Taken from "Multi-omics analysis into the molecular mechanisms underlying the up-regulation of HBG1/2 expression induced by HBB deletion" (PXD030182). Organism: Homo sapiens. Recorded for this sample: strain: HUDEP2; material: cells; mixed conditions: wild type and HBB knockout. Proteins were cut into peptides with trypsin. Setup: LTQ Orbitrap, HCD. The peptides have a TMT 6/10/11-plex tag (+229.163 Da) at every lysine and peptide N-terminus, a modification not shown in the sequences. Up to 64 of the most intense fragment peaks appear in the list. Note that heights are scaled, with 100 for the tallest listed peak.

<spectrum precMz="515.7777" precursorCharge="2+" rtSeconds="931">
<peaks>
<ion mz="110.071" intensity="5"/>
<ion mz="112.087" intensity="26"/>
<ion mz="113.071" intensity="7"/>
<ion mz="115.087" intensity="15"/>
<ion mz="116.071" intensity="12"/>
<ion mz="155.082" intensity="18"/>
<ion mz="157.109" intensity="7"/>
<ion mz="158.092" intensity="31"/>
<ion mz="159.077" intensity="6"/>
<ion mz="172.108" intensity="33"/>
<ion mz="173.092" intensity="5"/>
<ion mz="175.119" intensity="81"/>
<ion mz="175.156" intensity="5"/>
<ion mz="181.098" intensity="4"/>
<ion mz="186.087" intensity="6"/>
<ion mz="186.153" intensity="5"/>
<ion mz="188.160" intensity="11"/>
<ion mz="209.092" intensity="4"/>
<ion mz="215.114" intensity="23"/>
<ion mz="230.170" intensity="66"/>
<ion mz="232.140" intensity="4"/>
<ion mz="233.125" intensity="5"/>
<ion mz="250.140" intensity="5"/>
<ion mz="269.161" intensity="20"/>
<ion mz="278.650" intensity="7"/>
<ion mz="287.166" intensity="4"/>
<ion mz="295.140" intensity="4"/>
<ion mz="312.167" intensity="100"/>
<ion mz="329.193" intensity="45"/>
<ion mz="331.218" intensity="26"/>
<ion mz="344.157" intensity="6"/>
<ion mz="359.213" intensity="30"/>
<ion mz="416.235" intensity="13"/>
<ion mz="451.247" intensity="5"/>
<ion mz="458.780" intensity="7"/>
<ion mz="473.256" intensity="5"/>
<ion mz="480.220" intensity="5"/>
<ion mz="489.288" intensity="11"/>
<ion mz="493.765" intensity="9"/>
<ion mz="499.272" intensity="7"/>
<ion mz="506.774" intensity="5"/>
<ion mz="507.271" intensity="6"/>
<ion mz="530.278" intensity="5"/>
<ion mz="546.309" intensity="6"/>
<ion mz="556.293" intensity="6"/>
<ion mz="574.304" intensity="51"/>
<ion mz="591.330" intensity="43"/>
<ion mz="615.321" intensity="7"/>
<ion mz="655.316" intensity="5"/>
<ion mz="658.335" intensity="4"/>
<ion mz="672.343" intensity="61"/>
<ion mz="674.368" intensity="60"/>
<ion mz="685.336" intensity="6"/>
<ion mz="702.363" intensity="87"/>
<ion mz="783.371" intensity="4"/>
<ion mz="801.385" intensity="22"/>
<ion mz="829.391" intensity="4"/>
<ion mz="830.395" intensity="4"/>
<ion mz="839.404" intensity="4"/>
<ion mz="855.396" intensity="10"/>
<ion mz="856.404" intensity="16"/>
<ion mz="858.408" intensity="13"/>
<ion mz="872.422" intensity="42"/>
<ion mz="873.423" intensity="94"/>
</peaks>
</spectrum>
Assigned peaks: 175.119 = y1 +R, 232.140 = y2 +G, 329.193 = y3 +P, 615.321 = y6 +TGQ, 672.343 = y7 +G, 359.213 = b1 +E, 416.235 = b2 +G, 574.304 = b4 +TG, 702.363 = b5 +Q, 157.109 = y1-H2O, 158.092 = y1-NH3, 215.114 = y2-NH3, 312.167 = y3-NH3, 655.316 = y7-NH3, 499.272 = b3-H2O, 556.293 = b4-H2O, 685.336 = b5-NH3, 839.404 = b7-NH3, 331.218 = a1, 489.288 = a3, 546.309 = a4, 674.368 = a5, 506.774 = precursor-H2O^2, 155.082 = internal-PG, 159.077 = internal-GT, 186.087 = internal-GQ, 344.157 = internal-GTGQ, 112.087 = imm(R-NH3), 230.170 = intact tag, 507.271 = precursor-H2O^2 M+1
Match: EGTGQPGR
Match confidence: 0.99
Alternative assignments: none close
Formula: C39[13C]4H72N13[15N]O15; Precursor error: +0.2 ppm; Matched intensity: 65%; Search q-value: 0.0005; From protein: PHD and RING finger domain-containing protein 1 (PHRF1, Q9P1Y6); Residues: 718-725; Organism: Homo sapiens; Measured neutral mass: 1029.541 Da; Order not shown by the fragments: T3-G4